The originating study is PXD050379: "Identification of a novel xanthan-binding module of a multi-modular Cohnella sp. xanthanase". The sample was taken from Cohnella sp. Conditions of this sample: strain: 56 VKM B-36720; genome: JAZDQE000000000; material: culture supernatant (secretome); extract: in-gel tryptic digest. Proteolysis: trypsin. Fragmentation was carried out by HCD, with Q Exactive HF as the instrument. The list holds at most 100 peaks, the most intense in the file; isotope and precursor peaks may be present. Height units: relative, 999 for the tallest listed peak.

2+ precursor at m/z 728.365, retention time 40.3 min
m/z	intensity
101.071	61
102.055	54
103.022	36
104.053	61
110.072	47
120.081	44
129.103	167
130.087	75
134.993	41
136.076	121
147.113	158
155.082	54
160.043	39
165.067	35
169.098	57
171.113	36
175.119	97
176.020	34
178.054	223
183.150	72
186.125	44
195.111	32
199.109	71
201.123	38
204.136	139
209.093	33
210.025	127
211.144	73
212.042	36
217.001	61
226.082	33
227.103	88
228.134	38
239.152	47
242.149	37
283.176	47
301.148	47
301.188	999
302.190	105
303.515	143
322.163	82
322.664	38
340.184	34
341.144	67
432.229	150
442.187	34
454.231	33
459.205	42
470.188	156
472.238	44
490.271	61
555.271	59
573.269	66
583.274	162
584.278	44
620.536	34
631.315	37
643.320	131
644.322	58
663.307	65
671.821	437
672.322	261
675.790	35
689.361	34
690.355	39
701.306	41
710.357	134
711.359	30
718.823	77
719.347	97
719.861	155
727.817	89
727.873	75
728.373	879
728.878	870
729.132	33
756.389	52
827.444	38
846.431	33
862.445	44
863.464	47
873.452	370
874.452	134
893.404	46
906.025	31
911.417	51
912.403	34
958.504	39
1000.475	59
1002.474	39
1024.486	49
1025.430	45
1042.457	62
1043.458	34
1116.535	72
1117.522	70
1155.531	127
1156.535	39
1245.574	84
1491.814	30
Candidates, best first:
1. IPENEPGSSIMPGK [99%]
PTMs: none
Backbone bonds with an ion: 10 of 13
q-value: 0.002
Protein match: Fumarate hydratase class II (fumC, A0ABT6TTG7)
Order taken from the database: P6-S9
Ion assignments:
y1	147.113
y2	204.136
y3	301.188
y4	432.229
y9	873.452
y11	1116.535
y12	1245.574
y13²⁺	671.821
b2	211.144
b3	340.184
b4	454.231
b5	583.274
b9	911.417
b10	1024.486
b11	1155.531
y1-H2O	129.103
y1-NH3	130.087
y2-H2O	186.125
y3-H2O	283.176
b6-NH3	663.307
b9-H2O	893.404
a2	183.150
precursor-H2O²⁺	719.347
precursor-NH3²⁺	719.861
int(PG)	155.082
int(PE-CO)	199.109
int(SI)	201.123
int(PE-H2O)	209.093
int(PE)	227.103
int(PEN)	341.144
int(PENE)	470.188
int(PGSSIM)	573.269
imm. E	102.055
imm. M	104.053
y3 13C	302.190
b5 13C	584.278
y13²⁺ 13C	672.322
y9 13C	874.452
b11 13C	1156.535